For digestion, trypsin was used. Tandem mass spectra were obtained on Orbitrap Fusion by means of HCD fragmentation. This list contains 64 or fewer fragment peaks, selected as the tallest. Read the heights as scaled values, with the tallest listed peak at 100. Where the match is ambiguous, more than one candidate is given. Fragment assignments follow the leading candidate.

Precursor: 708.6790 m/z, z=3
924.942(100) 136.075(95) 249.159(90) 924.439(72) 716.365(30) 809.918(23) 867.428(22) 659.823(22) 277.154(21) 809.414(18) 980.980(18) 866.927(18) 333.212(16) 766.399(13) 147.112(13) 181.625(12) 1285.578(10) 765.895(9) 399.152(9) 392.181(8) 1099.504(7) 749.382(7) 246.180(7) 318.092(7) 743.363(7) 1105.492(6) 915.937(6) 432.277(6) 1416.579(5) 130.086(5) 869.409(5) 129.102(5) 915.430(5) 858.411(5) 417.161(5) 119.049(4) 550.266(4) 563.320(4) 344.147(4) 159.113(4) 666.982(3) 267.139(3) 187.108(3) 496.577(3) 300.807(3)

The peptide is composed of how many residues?
Peptide length = 20 residues.

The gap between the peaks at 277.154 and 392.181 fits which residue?
Subtraction gives 115.027, which matches the residue mass of aspartate (D) (115.027).

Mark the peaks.
924.942 y18++ 13C | 136.075 Y immonium | 249.159 a2 | 924.439 y18++ | 716.365 y14++ | 809.918 y16++ 13C | 867.428 y17++ 13C | 659.823 y13++ | 277.154 b2 | 809.414 y16++ | 980.980 y19++ | 866.927 y17++ | 333.212 y3 | 766.399 y15++ 13C | 147.112 y1 | 765.895 y15++ | 392.181 b3 | 749.382 y7 | 246.180 y2 | 318.092 internal-DDS | 915.937 y18-H2O++ 13C | 432.277 y4 | 130.086 y1-NH3 | 129.102 y1-H2O | 915.430 y18-H2O++ | 858.411 y17-NH3++ | 417.161 internal-DDSV | 563.320 y5 | 159.113 internal-SV-CO | 187.108 internal-SV

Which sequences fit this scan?
YLDDSVLGRPGSDGEMVSVK [almost certain]

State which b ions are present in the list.
b2 and b3.

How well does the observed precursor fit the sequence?
Expected m/z 708.6808; deviation -2.5 ppm.

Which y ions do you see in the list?
y1, y2, y3, y4, y5, y7, y13, y14, y15, y16, y17, y18 and y19.